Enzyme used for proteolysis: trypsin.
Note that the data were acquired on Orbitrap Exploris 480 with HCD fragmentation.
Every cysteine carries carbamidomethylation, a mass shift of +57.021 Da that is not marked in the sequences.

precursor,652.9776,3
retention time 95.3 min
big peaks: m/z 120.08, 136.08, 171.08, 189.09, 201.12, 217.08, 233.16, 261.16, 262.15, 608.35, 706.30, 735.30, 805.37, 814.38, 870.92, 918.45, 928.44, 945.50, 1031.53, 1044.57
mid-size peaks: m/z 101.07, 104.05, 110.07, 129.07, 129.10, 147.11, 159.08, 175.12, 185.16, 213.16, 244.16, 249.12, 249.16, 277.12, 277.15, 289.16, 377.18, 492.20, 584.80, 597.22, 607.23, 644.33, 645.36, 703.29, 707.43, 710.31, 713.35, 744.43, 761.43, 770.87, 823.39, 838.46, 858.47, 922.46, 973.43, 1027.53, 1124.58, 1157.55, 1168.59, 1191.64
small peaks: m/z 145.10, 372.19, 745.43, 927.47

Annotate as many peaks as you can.
y1+ (175.12); y2+ (262.15); y3+ (377.18); y4+ (492.20); y5+ (607.23); y6+ (706.30); y7+ (805.37); y8+ (918.45); y9+ (1031.53); y10+ (1168.59); y10++ (584.80); y13++ (713.35); y14++ (770.87); y15++ (814.38); y16++ (870.92); b2+ (217.08); a2+ (189.09); imm(H) (110.07)

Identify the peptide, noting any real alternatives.
TDISDDAAHLLVVDDDSR
Confidence: 0.99
Could also be: none

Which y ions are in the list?
y1, y2, y3, y4, y5, y6, y7, y8, y9, y10, y13, y14, y15 and y16.